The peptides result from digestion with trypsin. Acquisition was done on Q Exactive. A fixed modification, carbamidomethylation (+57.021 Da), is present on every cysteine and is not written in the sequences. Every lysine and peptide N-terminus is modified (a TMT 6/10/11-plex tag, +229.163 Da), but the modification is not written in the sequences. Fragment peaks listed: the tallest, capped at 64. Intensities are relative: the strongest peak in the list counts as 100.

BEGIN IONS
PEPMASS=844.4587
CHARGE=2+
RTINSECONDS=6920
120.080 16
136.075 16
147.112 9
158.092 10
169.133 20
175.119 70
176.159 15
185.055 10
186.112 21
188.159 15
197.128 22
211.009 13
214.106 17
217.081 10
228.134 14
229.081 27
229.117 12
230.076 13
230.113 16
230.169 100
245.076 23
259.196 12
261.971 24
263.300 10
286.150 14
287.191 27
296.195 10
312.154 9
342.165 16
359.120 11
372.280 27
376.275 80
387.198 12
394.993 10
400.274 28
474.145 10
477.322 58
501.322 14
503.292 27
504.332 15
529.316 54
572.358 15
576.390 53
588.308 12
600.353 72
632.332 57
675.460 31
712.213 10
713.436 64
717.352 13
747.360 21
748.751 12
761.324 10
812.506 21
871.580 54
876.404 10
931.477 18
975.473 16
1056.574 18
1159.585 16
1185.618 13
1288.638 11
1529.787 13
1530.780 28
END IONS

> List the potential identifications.
GLEAIVEDEVTQR
Match confidence: 99%

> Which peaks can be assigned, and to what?
158.092 y1-NH3, 175.119 y1, 217.081 internal ED-CO, 229.117 internal VE, 230.113 internal TQ, 230.169 cleaved tag, 245.076 internal ED, 259.196 a1, 286.150 y2-NH3, 287.191 b1, 372.280 a2, 387.198 y3-NH3, 400.274 b2, 501.322 a3, 503.292 y4, 529.316 b3, 572.358 a4, 600.353 b4, 632.332 y5, 713.436 b5, 747.360 y6, 812.506 b6, 876.404 y7, 975.473 y8, 1056.574 b8, 1159.585 y10, 1185.618 b9, 1288.638 y11

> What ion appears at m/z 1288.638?
The peak at m/z 1288.638 belongs to y11, i.e. the last 11 residues (EAIVEDEVTQR), charge 1+.

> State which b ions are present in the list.
b1, b2, b3, b4, b5, b6, b8 and b9.

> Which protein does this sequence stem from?
Glycerol-3-phosphate acyltransferase 3 (GPAT3, Q53EU6), residues 103 to 115.